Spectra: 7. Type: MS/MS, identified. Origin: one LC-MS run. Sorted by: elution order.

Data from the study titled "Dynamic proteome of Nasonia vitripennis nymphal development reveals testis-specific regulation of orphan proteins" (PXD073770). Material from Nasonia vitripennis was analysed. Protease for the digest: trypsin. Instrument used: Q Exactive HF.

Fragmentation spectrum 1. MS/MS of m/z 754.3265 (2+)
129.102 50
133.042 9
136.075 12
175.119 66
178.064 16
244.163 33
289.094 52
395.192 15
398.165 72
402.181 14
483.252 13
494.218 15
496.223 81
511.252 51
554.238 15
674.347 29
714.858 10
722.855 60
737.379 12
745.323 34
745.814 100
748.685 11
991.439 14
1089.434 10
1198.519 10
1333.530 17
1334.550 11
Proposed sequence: C[Carbamidomethyl]QLDSDDEVRDR
Estimated probability: 99%
Chemical formula: C57H94N20O26S; Matched intensity: 53%
Labelled peaks: precursor-NH3^2 at 745.814 | y8^2 at 496.223 | y1 at 175.119 | b2 at 289.094 | precursor-H2O^2 at 745.323 | y5 at 674.347 | b11 at 1333.530 | y6^2 at 395.192 | y8 at 991.439 | b3 at 402.181 | y9-NH3 at 1089.434 | a1 at 133.042

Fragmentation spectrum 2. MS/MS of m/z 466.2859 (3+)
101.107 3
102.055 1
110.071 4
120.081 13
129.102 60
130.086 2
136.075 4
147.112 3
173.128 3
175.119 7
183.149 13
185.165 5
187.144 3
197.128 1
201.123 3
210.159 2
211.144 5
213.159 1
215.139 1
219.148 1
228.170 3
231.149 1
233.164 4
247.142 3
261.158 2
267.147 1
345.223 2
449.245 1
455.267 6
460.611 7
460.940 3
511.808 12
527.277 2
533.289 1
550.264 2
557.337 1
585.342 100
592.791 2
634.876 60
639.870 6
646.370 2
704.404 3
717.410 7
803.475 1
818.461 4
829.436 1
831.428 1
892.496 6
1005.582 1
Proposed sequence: KVFLSSIRPPPR
Estimated probability: 90%
Chemical formula: C65H109N19O15; Matched intensity: 64%
Labelled peaks: y10^2 at 585.342 | y11^2 at 634.876 | imm F at 120.081 | y9^2 at 511.808 | y1 at 175.119 | precursor-NH3^3 at 460.611 | y8^2 at 455.267 | y8-NH3 at 892.496 | b2-NH3 at 211.144 | internal-FL-CO at 233.164 | internal-LS at 201.123 | a1 at 101.107 | internal-VF at 247.142 | b2 at 228.170 | internal-LS-CO at 173.128 | b2-H2O at 210.159 | internal-FL at 261.158 | internal-VF-CO at 219.148 | y4-NH3 at 449.245 | y9-NH3 at 1005.582 | b5-H2O at 557.337

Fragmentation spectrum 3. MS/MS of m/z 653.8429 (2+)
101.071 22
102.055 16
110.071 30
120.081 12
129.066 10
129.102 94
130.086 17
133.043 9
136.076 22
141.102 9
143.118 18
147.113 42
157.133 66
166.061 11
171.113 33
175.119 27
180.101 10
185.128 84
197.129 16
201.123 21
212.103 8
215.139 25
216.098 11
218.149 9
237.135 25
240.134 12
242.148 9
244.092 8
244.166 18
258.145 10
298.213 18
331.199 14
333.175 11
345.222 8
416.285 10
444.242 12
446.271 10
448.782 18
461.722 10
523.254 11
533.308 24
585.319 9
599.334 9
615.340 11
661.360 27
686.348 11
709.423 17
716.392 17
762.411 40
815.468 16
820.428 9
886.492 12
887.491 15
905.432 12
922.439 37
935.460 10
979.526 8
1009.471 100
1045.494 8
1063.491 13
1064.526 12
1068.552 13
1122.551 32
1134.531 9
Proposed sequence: ALLSC[Carbamidomethyl]TQSTAVR
Estimated probability: 99%
Chemical formula: C53H95N17O19S; Matched intensity: 40%
Labelled peaks: y9 at 1009.471 | b2 at 185.128 | a2 at 157.133 | y7 at 762.411 | y8 at 922.439 | y10 at 1122.551 | y1 at 175.119 | y6 at 661.360 | y5 at 533.308 | imm Q at 101.071 | b3 at 298.213 | y8^2 at 461.722 | y4 at 446.271 | imm C(cam) at 133.043 | y3 at 345.222

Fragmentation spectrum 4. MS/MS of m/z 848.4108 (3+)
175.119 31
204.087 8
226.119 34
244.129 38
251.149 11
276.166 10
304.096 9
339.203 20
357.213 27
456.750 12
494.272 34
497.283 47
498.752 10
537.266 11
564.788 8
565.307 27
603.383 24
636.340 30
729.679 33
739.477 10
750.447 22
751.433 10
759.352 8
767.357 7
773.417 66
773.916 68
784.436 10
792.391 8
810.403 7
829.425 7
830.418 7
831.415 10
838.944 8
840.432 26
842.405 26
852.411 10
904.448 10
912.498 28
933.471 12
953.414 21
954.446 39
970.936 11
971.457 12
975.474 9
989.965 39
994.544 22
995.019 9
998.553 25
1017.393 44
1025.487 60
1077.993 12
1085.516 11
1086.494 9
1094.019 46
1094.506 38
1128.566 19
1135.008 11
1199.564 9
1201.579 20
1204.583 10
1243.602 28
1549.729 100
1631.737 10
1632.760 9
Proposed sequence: DKIHAAGFMTEVDTDHGDTLNKK
Estimated probability: 99%
Chemical formula: C108H171N31O38S; Matched intensity: 50%
Labelled peaks: y19^2 at 1025.487 | y20^2 at 1094.019 | y18^2 at 989.965 | y17^2 at 954.446 | b2 at 244.129 | b2-H2O at 226.119 | b4 at 494.272 | y20^3 at 729.679 | b6 at 636.340 | y8 at 912.498 | y11 at 1243.602 | b3 at 357.213 | b5 at 565.307 | b8 at 840.432 | precursor-H2O^3 at 842.405 | y5 at 603.383 | b11 at 1201.579 | b3-H2O at 339.203 | y10 at 1128.566 | b9 at 971.457 | y8^2 at 456.750 | b20^2 at 1077.993 | internal-IH at 251.149 | b21^2 at 1135.008 | y20-NH3^2 at 1085.516 | b18^2 at 970.936 | y15^2 at 852.411 | b15 at 1631.737 | y10^2 at 564.788

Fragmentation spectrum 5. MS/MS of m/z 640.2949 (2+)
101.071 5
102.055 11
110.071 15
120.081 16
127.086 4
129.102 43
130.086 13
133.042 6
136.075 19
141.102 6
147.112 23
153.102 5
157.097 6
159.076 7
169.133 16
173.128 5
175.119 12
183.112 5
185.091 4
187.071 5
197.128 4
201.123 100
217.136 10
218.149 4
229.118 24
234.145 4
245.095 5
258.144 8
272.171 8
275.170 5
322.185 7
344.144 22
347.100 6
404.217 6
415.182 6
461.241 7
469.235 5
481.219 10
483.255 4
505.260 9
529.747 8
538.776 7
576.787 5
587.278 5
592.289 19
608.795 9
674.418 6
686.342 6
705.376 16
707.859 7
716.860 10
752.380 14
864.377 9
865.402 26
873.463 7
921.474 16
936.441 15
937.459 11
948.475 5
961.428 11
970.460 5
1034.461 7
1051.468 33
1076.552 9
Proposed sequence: DIDAC[Carbamidomethyl]LSTEQK
Estimated probability: 99%
Chemical formula: C51H86N14O22S; Matched intensity: 55%
Labelled peaks: a2 at 201.123 | y1-H2O at 129.102 | y9 at 1051.468 | y7 at 865.402 | b2 at 229.118 | y1 at 147.112 | b3 at 344.144 | y5 at 592.289 | y6 at 705.376 | y8 at 936.441 | y1-NH3 at 130.086 | imm E at 102.055 | y4 at 505.260 | y2-NH3 at 258.144 | internal-DA-CO at 159.076 | y3 at 404.217 | imm C(cam) at 133.042 | b4 at 415.182 | internal-DAC[Carbamidomethyl] at 347.100 | internal-DA at 187.071 | y2 at 275.170 | imm Q at 101.071

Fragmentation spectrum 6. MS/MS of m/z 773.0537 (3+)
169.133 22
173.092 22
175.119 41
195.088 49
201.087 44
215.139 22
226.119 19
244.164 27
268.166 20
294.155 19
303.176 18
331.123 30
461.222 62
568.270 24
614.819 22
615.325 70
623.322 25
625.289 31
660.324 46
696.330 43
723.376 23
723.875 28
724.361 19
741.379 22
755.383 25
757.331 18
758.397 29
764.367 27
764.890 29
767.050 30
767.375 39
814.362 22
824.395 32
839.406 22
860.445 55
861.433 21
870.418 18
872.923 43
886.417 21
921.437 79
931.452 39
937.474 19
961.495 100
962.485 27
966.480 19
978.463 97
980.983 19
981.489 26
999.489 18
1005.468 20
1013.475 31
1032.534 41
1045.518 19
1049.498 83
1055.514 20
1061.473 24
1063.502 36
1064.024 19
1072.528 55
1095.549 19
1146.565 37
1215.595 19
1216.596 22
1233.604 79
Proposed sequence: LTSADKNGLGDPVAGPGAAGEYTR
Estimated probability: 90%
Chemical formula: C98H157N29O36; Matched intensity: 38%
Labelled peaks: y10 at 978.463 | y11 at 1049.498 | y9 at 921.437 | y9^2 at 461.222 | b11 at 1072.528 | y6 at 696.330 | y1 at 175.119 | y7 at 767.375 | b21-NH3^2 at 931.452 | b23-NH3^2 at 1063.502 | y8 at 824.395 | y5 at 625.289 | precursor-H2O^3 at 767.050 | y13^2 at 623.322 | y4 at 568.270 | b2 at 215.139 | internal-PVA at 268.166 | b11-NH3 at 1055.514 | internal-AGP at 226.119 | y21-H2O^2 at 999.489

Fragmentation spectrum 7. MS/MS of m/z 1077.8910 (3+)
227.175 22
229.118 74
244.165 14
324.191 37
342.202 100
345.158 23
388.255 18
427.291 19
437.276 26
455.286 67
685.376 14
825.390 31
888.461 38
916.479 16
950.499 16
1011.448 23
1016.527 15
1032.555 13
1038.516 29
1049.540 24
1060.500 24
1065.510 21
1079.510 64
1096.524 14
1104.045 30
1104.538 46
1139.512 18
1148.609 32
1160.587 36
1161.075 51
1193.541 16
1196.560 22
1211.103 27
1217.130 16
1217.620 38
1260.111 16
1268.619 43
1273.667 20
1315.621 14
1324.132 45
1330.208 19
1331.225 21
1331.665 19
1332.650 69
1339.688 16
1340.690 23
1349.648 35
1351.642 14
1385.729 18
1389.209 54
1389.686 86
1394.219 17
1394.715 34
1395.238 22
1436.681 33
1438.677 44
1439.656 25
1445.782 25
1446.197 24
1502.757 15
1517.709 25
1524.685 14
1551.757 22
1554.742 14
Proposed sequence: EVLLIQDTLMNMGAQGVRDDFINGVNGAIK
Estimated probability: 90%
Chemical formula: C139H231N39O45S2; Matched intensity: 36%
Labelled peaks: b3 at 342.202 | b2 at 229.118 | y25^2 at 1332.650 | b4 at 455.286 | y21^2+i at 1104.538 | y25-NH3^2 at 1324.132 | y24^2 at 1268.619 | b3-H2O at 324.191 | y22^2 at 1160.587 | y21^2 at 1104.045 | y20^2 at 1038.516 | y23^2 at 1211.103 | b4-H2O at 437.276 | a4 at 427.291 | y4 at 388.255 | y24-NH3^2 at 1260.111